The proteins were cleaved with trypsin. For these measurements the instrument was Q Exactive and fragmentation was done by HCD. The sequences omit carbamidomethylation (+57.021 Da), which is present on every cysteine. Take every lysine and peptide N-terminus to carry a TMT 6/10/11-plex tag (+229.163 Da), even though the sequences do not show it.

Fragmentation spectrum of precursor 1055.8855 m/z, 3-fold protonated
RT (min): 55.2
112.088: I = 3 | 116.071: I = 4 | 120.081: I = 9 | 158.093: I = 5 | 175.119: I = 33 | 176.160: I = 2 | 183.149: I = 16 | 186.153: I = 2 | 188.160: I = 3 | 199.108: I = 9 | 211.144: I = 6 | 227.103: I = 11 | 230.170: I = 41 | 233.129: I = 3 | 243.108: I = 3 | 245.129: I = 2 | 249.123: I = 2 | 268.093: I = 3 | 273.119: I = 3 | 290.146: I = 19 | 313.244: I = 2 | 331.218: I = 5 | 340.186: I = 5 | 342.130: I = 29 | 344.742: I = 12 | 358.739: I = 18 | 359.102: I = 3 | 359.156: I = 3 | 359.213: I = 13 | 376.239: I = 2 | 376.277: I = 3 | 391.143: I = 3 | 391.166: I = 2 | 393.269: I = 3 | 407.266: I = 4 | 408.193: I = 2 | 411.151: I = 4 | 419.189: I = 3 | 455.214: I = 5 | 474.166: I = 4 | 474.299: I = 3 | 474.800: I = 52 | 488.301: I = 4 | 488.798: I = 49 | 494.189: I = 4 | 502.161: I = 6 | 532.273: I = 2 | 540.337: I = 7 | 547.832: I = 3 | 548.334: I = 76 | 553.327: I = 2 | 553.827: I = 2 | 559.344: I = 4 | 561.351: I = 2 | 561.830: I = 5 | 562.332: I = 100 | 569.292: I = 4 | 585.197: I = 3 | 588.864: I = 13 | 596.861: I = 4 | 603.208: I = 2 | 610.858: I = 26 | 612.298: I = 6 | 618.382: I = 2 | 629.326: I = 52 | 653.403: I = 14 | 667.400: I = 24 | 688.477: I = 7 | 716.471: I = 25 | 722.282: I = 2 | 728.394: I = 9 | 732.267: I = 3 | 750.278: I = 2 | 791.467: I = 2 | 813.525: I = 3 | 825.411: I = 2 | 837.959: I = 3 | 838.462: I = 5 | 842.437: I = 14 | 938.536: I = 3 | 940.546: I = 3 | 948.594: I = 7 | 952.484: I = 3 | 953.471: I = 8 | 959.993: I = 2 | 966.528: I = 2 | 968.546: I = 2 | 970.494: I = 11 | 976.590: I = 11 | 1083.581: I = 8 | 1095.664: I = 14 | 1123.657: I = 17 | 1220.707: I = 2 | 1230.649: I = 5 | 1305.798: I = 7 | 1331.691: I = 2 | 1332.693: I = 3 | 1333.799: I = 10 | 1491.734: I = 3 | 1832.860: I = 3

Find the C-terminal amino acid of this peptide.
That is arginine (R).

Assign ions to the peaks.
{"175.119": "y1+ +R", "290.146": "y2+ +D", "419.189": "y3+ +E", "532.273": "y4+ +L", "629.326": "y5+ +P", "728.394": "y6+ +V", "842.437": "y7+ +N", "970.494": "y8+ +Q", "1083.581": "y9+ +I", "1230.649": "y10+ +F", "1331.691": "y11+ +T", "1491.734": "y12+ +C", "1832.860": "y15+ +PED", "359.213": "b1+ +E", "716.471": "b2+ +K", "358.739": "b2++", "813.525": "b3+ +P", "407.266": "b3++", "976.590": "b4+ +Y", "488.798": "b4++", "1123.657": "b5+ +F", "562.332": "b5++", "1220.707": "b6+ +P", "610.858": "b6++", "1333.799": "b7+ +I", "667.400": "b7++", "837.959": "b10++ +PED", "158.093": "y1-NH3+", "273.119": "y2-NH3+", "612.298": "y5-NH3+", "825.411": "y7-NH3+", "952.484": "y8-H2O+", "953.471": "y8-NH3+", "553.327": "b5-H2O++", "959.993": "b12-NH3++", "331.218": "a1+", "688.477": "a2+", "948.594": "a4+", "1095.664": "a5+", "1305.798": "a7+", "183.149": "internal PI-CO", "199.108": "internal PE-CO", "211.144": "internal PI", "227.103": "internal PE", "243.108": "internal QN", "245.129": "internal FP", "249.123": "internal TF", "340.186": "internal IPE", "342.130": "internal PED", "408.193": "internal PYF", "455.214": "internal IPED", "502.161": "internal PEDC", "603.208": "internal PEDCT", "618.382": "internal KPY", "750.278": "internal PEDCTF", "112.088": "immonium R-NH3", "120.081": "immonium F", "230.170": "whole tag", "553.827": "b5-H2O++ 13C", "838.462": "b10++ 13C", "1332.693": "y11+ 13C"}

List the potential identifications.
EKPYFPIPEDCTFIQNVPLEDR
Posterior probability: 0.99